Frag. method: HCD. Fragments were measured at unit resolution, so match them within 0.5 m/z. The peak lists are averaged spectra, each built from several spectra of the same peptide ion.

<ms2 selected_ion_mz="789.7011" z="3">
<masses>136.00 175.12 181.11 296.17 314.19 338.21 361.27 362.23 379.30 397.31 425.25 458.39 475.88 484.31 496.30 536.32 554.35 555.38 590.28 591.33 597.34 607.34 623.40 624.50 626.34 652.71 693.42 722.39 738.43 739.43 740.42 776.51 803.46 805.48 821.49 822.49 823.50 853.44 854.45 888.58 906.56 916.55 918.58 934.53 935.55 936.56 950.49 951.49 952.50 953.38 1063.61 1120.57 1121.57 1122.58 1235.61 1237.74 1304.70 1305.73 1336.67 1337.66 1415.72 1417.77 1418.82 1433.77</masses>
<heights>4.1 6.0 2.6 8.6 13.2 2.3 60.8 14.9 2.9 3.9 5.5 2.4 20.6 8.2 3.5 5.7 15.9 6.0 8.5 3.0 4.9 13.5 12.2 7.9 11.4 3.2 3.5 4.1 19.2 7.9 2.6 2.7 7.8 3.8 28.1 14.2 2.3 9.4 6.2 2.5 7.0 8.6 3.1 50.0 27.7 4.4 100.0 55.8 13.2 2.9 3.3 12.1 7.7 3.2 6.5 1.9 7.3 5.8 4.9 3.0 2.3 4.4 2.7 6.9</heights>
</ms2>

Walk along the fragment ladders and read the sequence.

Precursor (3+) at m/z 789.7011: neutral mass 2366.081 Da.

y ions read from the C-terminal end; the starting point is water plus a proton (19.018):
y1 175.12: +156.10 = R
y2 361.27: +186.15 = W
y4 623.40: +262.13 = a gap that fits D + F, or D + M(+15.99), or M + M, or V + Y (order open)
y5 738.43: +115.03 = D
y6 853.44: +115.01 = D
y7 950.49: +97.05 = P
y8 1063.61: +113.12 = L/I
y9 1120.57: +56.96 = G
y10 1235.61: +115.04 = D
y11 1336.67: +101.06 = T
y12 1433.77: +97.10 = P
Gap between the last y ion and the whole peptide (MH+): 933.32 = residues not identified by this step

Series: b; read from: N-terminus; start: a proton (1.007):
b(n) 425.25: +424.24 = residues not identified by this step
b(n) 554.35: +129.10 = E
b(n) 722.39: +168.04 = a gap that fits A + P (order open)
b(n) 821.49: +99.10 = V
b(n) 934.53: +113.04 = L/I
b(n) 1304.70: +370.17 = residues not identified by this step
b(n) 1417.77: +113.07 = L/I

Reading, N- to C-terminus: [424.24 Da]E[168.04 Da]VLPTDGLPDD[262.13 Da]WR (unresolved stretches are given as masses). Any L could be I.

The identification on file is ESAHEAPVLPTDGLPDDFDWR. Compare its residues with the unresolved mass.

ESAH weighs 424.171, for the gap of 424.24.
AP weighs 168.090, for the gap of 168.04.
FD weighs 262.095, for the gap of 262.13.
Calculated mass 2366.082 Da; observed 2366.081 Da.

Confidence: firm
Assigned peaks:
m/z 175.12: y1
m/z 361.27: y2
m/z 623.40: y4
m/z 738.43: y5
m/z 853.44: y6
m/z 950.49: y7
m/z 475.88: y7 2+
m/z 1063.61: y8
m/z 1120.57: y9
m/z 1235.61: y10
m/z 1336.67: y11
m/z 1433.77: y12
m/z 425.25: b4
m/z 554.35: b5
m/z 722.39: b7
m/z 821.49: b8
m/z 934.53: b9
m/z 1304.70: b13
m/z 1417.77: b14
m/z 458.39: y3-H2O
m/z 1415.72: y12-H2O
m/z 536.32: b5-H2O
m/z 607.34: b6-H2O
m/z 803.46: b8-H2O
m/z 916.55: b9-H2O
m/z 397.31: a4
m/z 597.34: a6
m/z 906.56: a9
m/z 362.23: y2 iso1
m/z 555.38: b5 iso1
m/z 739.43: y5 iso1
m/z 822.49: b8 iso1
m/z 854.45: y6 iso1
m/z 935.55: b9 iso1
m/z 951.49: y7 iso1
m/z 1121.57: y9 iso1
m/z 1305.73: b13 iso1
m/z 1337.66: y11 iso1
m/z 1418.82: b14 iso1